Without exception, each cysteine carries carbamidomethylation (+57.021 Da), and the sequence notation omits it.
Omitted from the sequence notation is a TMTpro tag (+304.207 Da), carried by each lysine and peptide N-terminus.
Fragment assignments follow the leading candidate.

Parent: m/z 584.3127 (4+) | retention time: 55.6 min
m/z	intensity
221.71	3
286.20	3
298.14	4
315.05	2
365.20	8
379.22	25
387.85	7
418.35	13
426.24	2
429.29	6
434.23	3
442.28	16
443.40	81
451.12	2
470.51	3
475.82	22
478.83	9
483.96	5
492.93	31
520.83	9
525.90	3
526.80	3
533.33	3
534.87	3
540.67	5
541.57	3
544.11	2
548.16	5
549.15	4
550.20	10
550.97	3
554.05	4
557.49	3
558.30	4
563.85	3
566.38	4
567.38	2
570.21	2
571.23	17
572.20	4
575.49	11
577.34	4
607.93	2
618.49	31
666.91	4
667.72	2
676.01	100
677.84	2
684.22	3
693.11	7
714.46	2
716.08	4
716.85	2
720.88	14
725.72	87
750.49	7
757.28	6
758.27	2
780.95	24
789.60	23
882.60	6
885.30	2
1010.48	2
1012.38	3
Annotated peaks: 379.22 is b3++; 418.35 is y4++; 442.28 is b1; 443.40 is b4++; 475.82 is y5++; 492.93 is b5++; 550.20 is b6++; 571.23 is b2; 572.20 is b2 isotope; 618.49 is y8++; 676.01 is y9++; 720.88 is b13+++; 725.72 is y10++; 750.49 is b10++; 757.28 is b3; 758.27 is b3 isotope; 789.60 is y11++; 882.60 is y12++; 885.30 is b4
Match: HEWQVN(deam)GLDDIKDR
Match probability: 98%
PTMs: deamidation on N6; Chemical formula: C90[13C]14H162N24[15N]4O32; Calculated mass: 2333.2261 Da; Explained intensity: 72%; Cleavages seen: 9 of 13; Protein's organism: Homo sapiens; Residues the ladder does not order: G7-D9, I11-D13

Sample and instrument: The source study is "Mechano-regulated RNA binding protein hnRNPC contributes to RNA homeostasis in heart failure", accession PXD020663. Sampled organism(s): Homo sapiens. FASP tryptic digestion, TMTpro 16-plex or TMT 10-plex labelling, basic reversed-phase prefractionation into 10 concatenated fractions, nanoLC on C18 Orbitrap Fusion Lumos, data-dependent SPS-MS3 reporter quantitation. Digest: trypsin. The measurements used Orbitrap Fusion Lumos as the mass spectrometer and CID for fragmentation. Low-resolution MS/MS; allow 0.5 m/z on fragment masses.